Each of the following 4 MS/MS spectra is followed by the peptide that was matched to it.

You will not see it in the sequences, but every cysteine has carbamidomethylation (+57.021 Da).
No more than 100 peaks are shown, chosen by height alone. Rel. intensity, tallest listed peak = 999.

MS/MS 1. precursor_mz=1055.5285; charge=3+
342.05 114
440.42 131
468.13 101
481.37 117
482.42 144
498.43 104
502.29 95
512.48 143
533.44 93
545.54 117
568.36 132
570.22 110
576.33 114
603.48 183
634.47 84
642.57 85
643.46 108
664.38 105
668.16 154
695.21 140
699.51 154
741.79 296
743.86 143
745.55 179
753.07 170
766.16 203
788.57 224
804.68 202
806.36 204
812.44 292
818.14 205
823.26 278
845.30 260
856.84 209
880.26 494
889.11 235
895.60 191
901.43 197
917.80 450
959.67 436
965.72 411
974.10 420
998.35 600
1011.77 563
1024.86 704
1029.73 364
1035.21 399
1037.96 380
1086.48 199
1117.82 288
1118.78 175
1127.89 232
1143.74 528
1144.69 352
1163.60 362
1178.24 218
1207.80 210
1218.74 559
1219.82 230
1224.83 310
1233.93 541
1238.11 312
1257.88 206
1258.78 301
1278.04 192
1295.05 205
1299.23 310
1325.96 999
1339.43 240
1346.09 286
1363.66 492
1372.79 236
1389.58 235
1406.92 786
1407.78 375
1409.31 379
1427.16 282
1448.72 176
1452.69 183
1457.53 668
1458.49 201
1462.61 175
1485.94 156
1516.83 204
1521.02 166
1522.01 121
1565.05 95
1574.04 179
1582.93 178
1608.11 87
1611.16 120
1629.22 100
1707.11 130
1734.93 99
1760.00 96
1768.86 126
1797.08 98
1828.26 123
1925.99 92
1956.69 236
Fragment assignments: y4 (440.42), y5 +Q (568.36), y6 +M (699.51), y7 +I (812.44), y8 +F (959.67), y10 +SA (1117.82), y11 +T (1218.74), y15++ (766.16), b13 (1389.58), b15++ +NM (818.14), b17++ +AA (889.11), b18++ +G (917.80), b19++ +I (974.10), b20++ +T (1024.86), b24++ (1233.93), b25++ +M (1299.23), b27++ +QS (1406.92), b28++ +T (1457.53), b24-H2O++ (1224.83), y13++ or b13++ (695.21), y10 M+1 (1118.78), y11 M+1 (1219.82)
Candidate: ANNIQIIHNNEGANMAAGITSAFIMQSTPK(+8.01)
Certainty: fairly confident, 90%
Runners-up: none
Organism: Staphylococcus aureus | Order not fixed by the main ion series: A1-A13, N14-M15, S21-A22, P29-K30

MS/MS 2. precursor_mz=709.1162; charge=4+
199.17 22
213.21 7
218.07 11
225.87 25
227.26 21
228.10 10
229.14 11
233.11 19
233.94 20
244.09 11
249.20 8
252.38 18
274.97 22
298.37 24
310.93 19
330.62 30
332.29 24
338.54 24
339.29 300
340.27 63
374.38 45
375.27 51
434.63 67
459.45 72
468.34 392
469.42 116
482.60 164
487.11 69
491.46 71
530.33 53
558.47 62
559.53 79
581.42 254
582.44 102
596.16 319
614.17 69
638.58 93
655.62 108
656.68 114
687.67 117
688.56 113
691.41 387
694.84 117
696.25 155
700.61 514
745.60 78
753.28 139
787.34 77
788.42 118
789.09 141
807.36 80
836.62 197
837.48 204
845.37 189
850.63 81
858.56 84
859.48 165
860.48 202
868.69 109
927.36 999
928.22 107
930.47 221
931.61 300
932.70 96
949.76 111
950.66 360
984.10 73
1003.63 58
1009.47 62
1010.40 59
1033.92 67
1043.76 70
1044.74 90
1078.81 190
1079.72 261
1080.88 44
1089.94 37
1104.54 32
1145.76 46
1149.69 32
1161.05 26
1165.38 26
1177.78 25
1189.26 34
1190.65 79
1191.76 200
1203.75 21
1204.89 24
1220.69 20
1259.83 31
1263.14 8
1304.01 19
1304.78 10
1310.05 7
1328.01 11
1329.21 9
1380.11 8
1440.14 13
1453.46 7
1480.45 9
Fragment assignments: y3++ +LEK(+8.01) (199.17), y6 +GTK(+8.01) (691.41), y10 (1149.69), y13++ +LEL (753.28), y14++ +A (788.42), y15++ +N (845.37), y16++ +Y (927.36), y21++ (1177.78), b10++ (491.46), y9-NH3 (1003.63), y15-H2O++ (836.62)
Candidate: GHIGDSAETLYNALELEDTLGTK(+8.01)LEK(+8.01)
Certainty: confident, 99%
Runners-up: none
Organism: Staphylococcus aureus | Order not fixed by the main ion series: G1-D5, S6-L10, L14-L16, E17-L20, G21-K23, L24-K26

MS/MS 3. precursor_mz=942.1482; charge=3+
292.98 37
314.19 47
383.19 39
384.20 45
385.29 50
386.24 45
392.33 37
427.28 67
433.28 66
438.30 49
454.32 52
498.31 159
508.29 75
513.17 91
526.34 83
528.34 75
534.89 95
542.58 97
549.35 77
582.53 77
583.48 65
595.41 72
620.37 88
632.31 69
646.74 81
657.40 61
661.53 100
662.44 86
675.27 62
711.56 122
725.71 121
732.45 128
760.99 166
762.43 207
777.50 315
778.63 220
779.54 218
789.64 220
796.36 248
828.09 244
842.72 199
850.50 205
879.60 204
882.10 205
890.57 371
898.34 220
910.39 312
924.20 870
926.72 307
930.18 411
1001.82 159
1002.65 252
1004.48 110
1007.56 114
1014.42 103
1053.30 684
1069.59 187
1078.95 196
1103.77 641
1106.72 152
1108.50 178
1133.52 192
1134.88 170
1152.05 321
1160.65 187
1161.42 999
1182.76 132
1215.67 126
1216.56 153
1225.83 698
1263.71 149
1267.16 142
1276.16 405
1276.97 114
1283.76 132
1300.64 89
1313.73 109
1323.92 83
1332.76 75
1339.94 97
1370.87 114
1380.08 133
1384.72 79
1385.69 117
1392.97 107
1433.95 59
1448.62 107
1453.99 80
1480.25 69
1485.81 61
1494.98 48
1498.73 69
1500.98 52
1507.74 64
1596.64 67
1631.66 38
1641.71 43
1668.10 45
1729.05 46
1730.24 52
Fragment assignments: y3 +LSR(+10.01) (385.29), y8 (879.60), y9 +Q (1007.56), y14++ (711.56), y15++ +V (760.99), y16++ +A (796.36), y18++ +DI (910.39), y20++ +IA (1002.65), y21++ +T (1053.30), y22++ +T (1103.77), y23++ +D (1161.42), y24++ +E (1225.83), y25++ +T (1276.16), y4-H2O (454.32), y13-H2O (1332.76), b12-H2O (1215.67), b14-H2O (1385.69)
Candidate: SGETEDTTIADIAVATNAGQIK(+8.01)TGSLSR(+10.01)
Certainty: confident, 99%
Runners-up: none
Organism: Staphylococcus aureus | Order not fixed by the main ion series: S1-E3, I9-A10, D11-I12, A15-G19, I21-S25, L26-R28

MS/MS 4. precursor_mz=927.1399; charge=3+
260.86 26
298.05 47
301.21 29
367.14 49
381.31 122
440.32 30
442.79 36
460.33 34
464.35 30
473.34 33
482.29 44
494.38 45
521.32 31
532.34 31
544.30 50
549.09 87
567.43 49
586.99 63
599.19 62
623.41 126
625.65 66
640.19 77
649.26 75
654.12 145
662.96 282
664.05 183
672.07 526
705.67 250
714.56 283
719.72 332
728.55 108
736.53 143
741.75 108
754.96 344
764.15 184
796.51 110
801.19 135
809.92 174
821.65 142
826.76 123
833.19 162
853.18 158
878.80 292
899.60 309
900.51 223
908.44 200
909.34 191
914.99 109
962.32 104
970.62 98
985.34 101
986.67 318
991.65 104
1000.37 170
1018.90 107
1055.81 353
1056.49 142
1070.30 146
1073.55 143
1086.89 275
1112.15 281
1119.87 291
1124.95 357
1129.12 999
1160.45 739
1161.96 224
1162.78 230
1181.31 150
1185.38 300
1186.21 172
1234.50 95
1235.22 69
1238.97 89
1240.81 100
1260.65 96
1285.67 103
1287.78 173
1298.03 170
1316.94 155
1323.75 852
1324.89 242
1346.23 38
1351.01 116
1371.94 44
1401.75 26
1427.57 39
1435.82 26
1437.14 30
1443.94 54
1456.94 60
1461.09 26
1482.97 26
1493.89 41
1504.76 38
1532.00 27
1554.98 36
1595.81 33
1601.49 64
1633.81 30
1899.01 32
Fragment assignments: y4 (460.33), y5 +Y (623.41), y6 +I (736.53), y7 +Y (899.60), y8 +S (986.67), y9 +S (1073.55), y11 +YS (1323.75), y13 +GI (1493.89), b8++ (473.34), b11 +LLN (1285.67), b12++ +G (672.07), b13++ +I (728.55), b14++ +Y (809.92), b23++ (1316.94), y22-H2O++ (1287.78), b14-H2O++ (801.19), b20++ or y10 (1160.45), y7 M+1 (900.51), y11 M+1 (1324.89)
Candidate: EGMLRDNELLNGIYSSSYIYSLLK isolated at M+1
Certainty: confident, 99%
Runners-up: none
Organism: Staphylococcus aureus | Order not fixed by the main ion series: E1-E8, L9-N11, S21-L23

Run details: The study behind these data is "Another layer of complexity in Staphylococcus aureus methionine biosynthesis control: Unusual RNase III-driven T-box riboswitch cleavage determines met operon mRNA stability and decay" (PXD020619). The origin of the sample is Staphylococcus aureus subsp. aureus str. Newman. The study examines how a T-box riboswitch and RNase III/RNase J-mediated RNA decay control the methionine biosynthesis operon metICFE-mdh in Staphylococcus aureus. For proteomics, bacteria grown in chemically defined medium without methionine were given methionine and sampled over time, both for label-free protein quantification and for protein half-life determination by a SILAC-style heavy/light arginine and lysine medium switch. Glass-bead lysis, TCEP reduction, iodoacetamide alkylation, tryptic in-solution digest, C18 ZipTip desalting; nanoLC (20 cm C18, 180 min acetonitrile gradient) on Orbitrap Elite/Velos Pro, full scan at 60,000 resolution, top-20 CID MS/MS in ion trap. Digestion enzyme: trypsin. MS2 resolution: low (0.5 m/z tolerance).